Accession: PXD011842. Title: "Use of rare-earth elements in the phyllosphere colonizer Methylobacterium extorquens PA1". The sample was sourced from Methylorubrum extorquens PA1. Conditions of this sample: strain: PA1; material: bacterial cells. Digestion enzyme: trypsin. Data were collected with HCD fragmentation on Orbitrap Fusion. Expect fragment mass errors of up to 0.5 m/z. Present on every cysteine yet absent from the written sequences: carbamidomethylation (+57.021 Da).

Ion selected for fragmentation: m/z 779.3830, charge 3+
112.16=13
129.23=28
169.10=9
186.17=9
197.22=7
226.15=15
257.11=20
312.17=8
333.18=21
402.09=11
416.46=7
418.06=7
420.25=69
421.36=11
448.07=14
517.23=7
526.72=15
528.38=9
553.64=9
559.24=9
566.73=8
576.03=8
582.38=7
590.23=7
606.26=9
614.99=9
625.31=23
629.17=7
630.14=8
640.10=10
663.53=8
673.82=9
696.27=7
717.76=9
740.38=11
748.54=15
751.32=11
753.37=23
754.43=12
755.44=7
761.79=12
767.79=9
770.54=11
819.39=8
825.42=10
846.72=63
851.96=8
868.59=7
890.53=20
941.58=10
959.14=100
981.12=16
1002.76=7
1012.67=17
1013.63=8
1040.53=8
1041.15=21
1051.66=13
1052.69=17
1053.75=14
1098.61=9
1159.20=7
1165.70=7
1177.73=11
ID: AGKYPQPDDKAFQAAAASADWK (0.99)
PTMs: none; Elemental formula: C105H154N28O33; Theoretical neutral mass: 2335.1233 Da; Cleavages seen: 12 of 21; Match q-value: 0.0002; Neutral mass: 2335.127 Da
Identified fragments: 959.14 [y18^2], 420.25 [b4], 846.72 [y16^2], 129.23 [b2 or b3^2], 333.18 [y2], 890.53 [y9], 257.11 [b3], 748.54 [y7], 448.07 [y3], 421.36 [b4 M+1], 740.38 [y14^2], 606.26 [y5], 819.39 [y8], 1040.53 [y19^2], 1165.70 [y11], 1002.76 [b20^2], 517.23 [b5]